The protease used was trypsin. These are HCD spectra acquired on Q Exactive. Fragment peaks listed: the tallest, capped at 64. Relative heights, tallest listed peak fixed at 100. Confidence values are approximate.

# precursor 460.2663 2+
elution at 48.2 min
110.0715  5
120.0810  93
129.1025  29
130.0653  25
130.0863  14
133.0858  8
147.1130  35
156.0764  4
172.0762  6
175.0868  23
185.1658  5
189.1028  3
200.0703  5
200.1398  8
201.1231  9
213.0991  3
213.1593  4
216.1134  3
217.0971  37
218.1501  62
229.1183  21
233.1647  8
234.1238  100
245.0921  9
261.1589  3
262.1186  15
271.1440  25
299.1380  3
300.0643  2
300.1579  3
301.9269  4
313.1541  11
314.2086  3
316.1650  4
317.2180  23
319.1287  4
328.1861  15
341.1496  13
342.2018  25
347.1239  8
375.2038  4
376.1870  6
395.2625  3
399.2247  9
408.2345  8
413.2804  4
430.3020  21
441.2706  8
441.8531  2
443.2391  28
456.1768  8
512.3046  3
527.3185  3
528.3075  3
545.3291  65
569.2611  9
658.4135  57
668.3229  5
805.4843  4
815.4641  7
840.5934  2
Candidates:
  NFLDLVAK (0.65)
  NFIDLVAK (0.30)
The sequence fits with Ile and with Leu.
Fragment annotation (first sequence): imm. F (120.0810) | y1-18 (129.1025) | y1-17 (130.0863) | y1 (147.1130) | int. LV-28 (185.1658) | y2-18 (200.1398) | y2-17 (201.1231) | int. LV (213.1593) | y2 (218.1501) | int. LD (229.1183) | int. FL-28 (233.1647) | a2 (234.1238) | b2-17 (245.0921) | int. FL (261.1589) | b2 (262.1186) | y3 (317.2180) | int. DLV (328.1861) | int. LDL (342.2018) | b3 (375.2038) | int. FLD (376.1870) | int. DLVA (399.2247) | y4-17 (413.2804) | y4 (430.3020) | int. LDLV (441.2706) | y5-18 (527.3185) | y5-17 (528.3075) | y5 (545.3291) | y6 (658.4135) | y7 (805.4843)